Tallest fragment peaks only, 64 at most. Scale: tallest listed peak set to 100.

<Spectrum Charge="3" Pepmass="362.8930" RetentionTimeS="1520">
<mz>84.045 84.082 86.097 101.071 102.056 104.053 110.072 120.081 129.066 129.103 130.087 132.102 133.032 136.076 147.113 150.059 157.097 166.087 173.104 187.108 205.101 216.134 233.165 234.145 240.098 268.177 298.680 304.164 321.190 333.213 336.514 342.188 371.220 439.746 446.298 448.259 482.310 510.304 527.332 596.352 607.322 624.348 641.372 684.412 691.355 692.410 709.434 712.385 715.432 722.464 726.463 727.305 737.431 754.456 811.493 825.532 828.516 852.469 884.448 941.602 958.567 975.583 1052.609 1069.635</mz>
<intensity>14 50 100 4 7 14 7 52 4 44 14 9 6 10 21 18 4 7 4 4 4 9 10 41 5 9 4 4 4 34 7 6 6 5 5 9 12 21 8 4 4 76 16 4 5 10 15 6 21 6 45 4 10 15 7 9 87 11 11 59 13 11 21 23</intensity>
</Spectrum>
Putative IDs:
1. KRLENIVSK - 0.99
PTMs: none
Monoisotopic mass: 1085.6557 Da
Backbone bonds with an ion: 6 of 8
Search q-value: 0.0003
Species: Homo sapiens
Interpreted peaks:
- imm E-H2O, 84.045
- imm K-NH3, 84.082
- imm L/I, 86.097
- imm E, 102.056
- y1-H2O, 129.103
- y1-NH3, 130.087
- y1, 147.113
- y2-H2O, 216.134
- y2, 234.145
- b2-NH3, 268.177
- b5²⁺, 321.190
- y3, 333.213
- y4, 446.298
- b4-NH3, 510.304
- b4, 527.332
- b5-NH3, 624.348
- b5, 641.372
- a6, 726.463
- b6-NH3, 737.431
- b6, 754.456
- y8, 958.567

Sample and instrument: Biological source: Homo sapiens. The sample: material: lung tumor tissue; clinical group: non-small cell lung carcinoma; extract: MHC class I immunoprecipitation (W6/32), eluted peptides. Note that the peptides were measured with no protease digestion. The measurements were made on orbitrap.